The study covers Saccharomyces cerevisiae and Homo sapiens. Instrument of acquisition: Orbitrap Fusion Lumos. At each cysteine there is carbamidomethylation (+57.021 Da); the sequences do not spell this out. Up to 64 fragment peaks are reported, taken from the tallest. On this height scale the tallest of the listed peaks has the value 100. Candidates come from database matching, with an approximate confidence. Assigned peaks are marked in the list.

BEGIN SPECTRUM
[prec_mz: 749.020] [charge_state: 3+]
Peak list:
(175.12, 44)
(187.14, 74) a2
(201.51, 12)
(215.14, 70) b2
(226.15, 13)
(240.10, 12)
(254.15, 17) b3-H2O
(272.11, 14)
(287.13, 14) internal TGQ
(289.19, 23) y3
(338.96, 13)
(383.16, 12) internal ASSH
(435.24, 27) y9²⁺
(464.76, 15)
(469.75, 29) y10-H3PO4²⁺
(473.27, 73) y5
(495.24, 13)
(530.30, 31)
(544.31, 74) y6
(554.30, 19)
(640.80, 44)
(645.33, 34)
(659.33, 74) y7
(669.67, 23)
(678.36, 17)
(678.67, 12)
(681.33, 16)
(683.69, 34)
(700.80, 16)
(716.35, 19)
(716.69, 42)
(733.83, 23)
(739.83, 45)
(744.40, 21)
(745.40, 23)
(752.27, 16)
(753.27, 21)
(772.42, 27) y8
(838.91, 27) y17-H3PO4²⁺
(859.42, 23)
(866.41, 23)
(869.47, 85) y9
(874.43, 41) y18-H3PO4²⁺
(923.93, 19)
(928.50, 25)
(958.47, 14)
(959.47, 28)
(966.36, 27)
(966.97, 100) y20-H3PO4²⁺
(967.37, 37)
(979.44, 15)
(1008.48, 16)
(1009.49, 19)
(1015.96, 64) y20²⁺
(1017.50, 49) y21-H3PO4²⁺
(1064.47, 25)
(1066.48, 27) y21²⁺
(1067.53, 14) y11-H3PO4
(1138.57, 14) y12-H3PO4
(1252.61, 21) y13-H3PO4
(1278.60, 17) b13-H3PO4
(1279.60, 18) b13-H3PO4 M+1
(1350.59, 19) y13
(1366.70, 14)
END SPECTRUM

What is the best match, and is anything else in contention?
ITGQASSHLNAES(ph)PLDAPSAAK
Chance of being right: 99%

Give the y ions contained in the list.
y3, y5, y6, y7, y8, y9, y13, y20 and y21.

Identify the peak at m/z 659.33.
m/z 659.33 is identified as y7, representing the last 7 residues (DAPSAAK), charge 1+.